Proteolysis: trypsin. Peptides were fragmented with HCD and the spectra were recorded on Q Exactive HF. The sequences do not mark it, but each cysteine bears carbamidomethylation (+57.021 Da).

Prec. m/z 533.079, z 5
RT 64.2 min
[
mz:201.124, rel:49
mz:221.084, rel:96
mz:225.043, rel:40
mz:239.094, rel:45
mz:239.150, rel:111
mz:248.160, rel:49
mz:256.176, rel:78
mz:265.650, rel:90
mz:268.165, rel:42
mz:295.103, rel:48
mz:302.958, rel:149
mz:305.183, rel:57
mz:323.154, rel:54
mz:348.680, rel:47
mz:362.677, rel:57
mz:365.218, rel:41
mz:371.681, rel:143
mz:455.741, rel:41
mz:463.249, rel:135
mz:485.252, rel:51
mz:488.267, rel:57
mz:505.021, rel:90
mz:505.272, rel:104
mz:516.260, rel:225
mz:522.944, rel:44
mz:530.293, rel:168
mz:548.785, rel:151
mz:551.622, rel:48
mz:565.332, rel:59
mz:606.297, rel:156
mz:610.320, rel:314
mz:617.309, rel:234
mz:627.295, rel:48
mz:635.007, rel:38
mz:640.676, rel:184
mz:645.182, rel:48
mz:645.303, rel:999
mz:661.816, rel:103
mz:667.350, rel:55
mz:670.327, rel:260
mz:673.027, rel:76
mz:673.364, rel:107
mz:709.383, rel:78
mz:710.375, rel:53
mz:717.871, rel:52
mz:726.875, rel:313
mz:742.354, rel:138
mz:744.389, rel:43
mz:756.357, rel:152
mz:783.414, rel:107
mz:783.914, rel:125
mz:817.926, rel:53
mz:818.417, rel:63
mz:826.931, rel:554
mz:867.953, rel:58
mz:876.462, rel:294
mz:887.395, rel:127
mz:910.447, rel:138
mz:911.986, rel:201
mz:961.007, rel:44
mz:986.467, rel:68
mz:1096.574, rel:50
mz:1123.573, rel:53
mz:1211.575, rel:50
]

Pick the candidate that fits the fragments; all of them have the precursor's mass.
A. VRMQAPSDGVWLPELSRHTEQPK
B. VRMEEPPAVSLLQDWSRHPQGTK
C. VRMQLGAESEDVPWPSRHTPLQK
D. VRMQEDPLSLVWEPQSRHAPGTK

VRMEEPPAVSLLQDWSRHPQGTK, option B.

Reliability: firm, 99%
Fragment ions: y2 (248.160); y3 (305.183); y5 (530.293); y5 2+ (265.650); y6 (667.350); y8 2+ (455.741); y9 (1096.574); y10 (1211.575); y10 2+ (606.297); y11 2+ (670.327); y12 2+ (726.875); y14 2+ (826.931); y14 3+ (551.622); y15 2+ (876.462); y16 2+ (911.986); y17 3+ (640.676); y18 3+ (673.027); b2 (256.176); b4 (516.260); b5 (645.303); b5 2+ (323.154); b6 (742.354); b6 2+ (371.681); b8 (910.447); b10 2+ (548.785); b14 2+ (783.414); y11-NH3 2+ (661.816); y12-H2O 2+ (717.871); y14-H2O 2+ (817.926); y14-NH3 2+ (818.417); y15-NH3 2+ (867.953); b2-NH3 (239.150); b5-H2O (627.295); b6-H2O 2+ (362.677); a4 (488.267); a5 (617.309); SL internal (201.124); PAV internal (268.165); PPAV internal (365.218); PPAVSL internal (565.332); y18 3+ iso1 (673.364); b14 2+ iso1 (783.914)